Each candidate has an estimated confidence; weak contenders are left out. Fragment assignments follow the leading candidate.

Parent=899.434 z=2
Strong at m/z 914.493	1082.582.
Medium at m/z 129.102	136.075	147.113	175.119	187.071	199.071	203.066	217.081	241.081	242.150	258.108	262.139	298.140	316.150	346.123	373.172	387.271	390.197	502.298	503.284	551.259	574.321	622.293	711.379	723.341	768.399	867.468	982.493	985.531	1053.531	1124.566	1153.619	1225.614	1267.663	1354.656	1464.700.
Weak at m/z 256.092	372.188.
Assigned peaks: y1+ at 147.113, y2+ at 262.139, y3+ at 390.197, y4+ at 503.284, y5+ at 574.321, y6+ at 711.379, y7+ at 768.399, y8+ at 867.468, y9+ at 982.493, y10+ at 1053.531, y11+ at 1124.566, y12+ at 1225.614, y13+ at 1354.656, b2+ at 203.066, b3+ at 316.150, y1-H2O+ at 129.102, y3-H2O+ at 372.188, y3-NH3+ at 373.172, y14-H2O+ at 1464.700, b3-H2O+ at 298.140, internal AAD at 258.108
Peptide call: DSIQETAADVGHAIQDK (confidence 0.99)
Modified residues: none; Elemental formula: C74H120N22O30; Calculated mass: 1796.8541 Da; Bonds covered: 15 of 16; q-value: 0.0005; Order taken from the database: D1-S2

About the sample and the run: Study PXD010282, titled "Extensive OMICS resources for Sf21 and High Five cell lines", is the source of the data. Organisms in this study: Spodoptera frugiperda and Trichoplusia ni. Sample details: strain: Sf21; material: cells; extract: tryptic peptides, high pH reversed-phase prefractionated; method: MaxQuant Andromeda peak list, HCD FTMS. Protease: trypsin. The software merged each recognised isotope cluster into one peak at charge 1.